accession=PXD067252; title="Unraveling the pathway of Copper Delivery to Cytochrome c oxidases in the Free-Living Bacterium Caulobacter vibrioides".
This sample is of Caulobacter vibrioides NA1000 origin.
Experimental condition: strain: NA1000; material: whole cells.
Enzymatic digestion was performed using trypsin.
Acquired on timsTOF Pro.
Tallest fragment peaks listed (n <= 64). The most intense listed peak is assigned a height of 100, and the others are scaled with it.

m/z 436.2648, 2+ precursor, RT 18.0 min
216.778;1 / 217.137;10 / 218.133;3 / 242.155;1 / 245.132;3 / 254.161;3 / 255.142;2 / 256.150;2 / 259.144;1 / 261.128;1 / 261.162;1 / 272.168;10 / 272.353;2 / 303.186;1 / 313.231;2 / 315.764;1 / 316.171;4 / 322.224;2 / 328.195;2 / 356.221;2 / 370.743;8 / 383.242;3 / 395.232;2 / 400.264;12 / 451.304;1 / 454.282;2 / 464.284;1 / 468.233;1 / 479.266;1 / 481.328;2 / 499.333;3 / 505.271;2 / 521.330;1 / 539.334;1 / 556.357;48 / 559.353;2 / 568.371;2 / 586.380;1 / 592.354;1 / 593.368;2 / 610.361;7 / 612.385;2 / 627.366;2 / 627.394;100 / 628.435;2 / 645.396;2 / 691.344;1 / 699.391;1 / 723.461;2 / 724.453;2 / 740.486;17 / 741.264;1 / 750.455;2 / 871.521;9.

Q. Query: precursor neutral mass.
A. 870.515 Da = 2 × (m/z − 1.00728).

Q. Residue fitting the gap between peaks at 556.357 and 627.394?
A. The separation is 71.037, consistent with alanine (A) at residue mass 71.037.

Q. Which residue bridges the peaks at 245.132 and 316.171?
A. Gap of 71.039 observed, consistent with residue mass 71.037 for alanine (A).

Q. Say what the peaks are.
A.
  217.137 a2
  245.132 b2
  254.161 y2-18
  255.142 y2-17
  272.168 y2
  316.171 b3
  370.743 y7(2+)
  383.242 y3-17
  400.264 y3
  481.328 y4-18
  499.333 y4
  539.334 y5-17
  556.357 y5
  610.361 y6-17
  627.394 y6
  723.461 y7-17
  740.486 y7
  871.521 prec

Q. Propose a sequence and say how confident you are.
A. MLAGVKPR
ID confidence: 99%